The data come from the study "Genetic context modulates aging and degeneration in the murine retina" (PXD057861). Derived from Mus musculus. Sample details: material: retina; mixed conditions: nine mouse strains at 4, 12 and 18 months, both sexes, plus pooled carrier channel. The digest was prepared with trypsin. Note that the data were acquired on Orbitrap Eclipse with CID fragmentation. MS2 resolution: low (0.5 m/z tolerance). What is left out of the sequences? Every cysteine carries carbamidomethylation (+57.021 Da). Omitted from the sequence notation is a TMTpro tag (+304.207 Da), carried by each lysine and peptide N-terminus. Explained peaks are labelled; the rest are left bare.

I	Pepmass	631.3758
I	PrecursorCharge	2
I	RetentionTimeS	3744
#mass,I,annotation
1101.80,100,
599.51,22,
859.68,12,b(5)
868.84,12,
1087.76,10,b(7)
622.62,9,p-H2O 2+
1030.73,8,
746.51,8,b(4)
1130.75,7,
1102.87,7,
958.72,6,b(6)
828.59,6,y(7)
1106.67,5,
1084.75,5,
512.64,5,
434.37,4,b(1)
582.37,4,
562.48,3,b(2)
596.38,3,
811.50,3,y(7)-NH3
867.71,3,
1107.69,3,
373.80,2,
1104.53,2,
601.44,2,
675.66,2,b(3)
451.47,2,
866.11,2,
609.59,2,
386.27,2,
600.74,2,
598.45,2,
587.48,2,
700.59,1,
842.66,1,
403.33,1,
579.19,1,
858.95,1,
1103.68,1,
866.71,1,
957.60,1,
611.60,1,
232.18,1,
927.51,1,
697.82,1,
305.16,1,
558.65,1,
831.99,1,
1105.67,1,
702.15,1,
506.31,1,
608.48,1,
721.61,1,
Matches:
1) EQLAIVER (secure)
PTMs: only the fixed ones; Formula: C49[13C]7H97N13[15N]2O17; Theoretical neutral mass: 1260.7362 Da; Error: +0.6 ppm; Explained intensity: 22%; Bond coverage: 7 of 7; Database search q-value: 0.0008; Observed mass: 1260.737 Da; Residues whose order the peaks leave open: none